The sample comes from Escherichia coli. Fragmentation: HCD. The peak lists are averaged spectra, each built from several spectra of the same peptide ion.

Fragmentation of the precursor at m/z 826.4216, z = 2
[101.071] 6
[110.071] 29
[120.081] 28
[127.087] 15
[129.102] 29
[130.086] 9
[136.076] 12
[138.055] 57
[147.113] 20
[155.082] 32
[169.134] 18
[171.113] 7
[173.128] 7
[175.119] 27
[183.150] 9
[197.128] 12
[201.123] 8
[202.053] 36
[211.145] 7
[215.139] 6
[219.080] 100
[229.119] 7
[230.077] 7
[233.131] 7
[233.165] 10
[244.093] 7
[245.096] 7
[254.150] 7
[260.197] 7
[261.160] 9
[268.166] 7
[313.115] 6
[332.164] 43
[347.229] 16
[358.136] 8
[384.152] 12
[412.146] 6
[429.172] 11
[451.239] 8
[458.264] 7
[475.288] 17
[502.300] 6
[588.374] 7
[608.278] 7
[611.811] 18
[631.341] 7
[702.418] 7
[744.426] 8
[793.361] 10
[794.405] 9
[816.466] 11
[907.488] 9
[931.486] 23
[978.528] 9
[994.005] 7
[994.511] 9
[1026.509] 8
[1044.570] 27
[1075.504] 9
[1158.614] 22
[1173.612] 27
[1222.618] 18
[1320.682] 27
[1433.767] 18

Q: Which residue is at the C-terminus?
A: Lysine, K.

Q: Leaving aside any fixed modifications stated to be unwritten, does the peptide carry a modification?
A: Yes, namely oxidation on M2.

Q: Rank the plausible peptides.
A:
  AM(ox)LFELDNNIQSLK [0.99]

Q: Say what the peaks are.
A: immonium Q at 101.071 | immonium F at 120.081 | y1-H2O at 129.102 | y1-NH3 at 130.086 | y1 at 147.113 | b2-CH4SO at 155.082 | internal SL-CO at 173.128 | internal SL at 201.123 | b2 at 219.080 | internal LD at 229.119 | internal DN at 230.077 | internal LF-CO at 233.165 | y2 at 260.197 | internal LF at 261.160 | b3-CH4SO at 268.166 | b3 at 332.164 | y3 at 347.229 | y4-NH3 at 458.264 | y4 at 475.288 | y5 at 588.374 | b5 at 608.278 | y6 at 702.418 | y7 at 816.466 | y8 at 931.486 | y9 at 1044.570 | y10 at 1173.612 | y11 at 1320.682 | y12 at 1433.767

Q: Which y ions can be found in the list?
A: y1, y2, y3, y4, y5, y6, y7, y8, y9, y10, y11 and y12.

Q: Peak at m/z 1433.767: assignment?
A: m/z 1433.767 is y12: the last 12 residues (LFELDNNIQSLK), charge 1+.

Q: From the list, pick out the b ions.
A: b2, b3 and b5.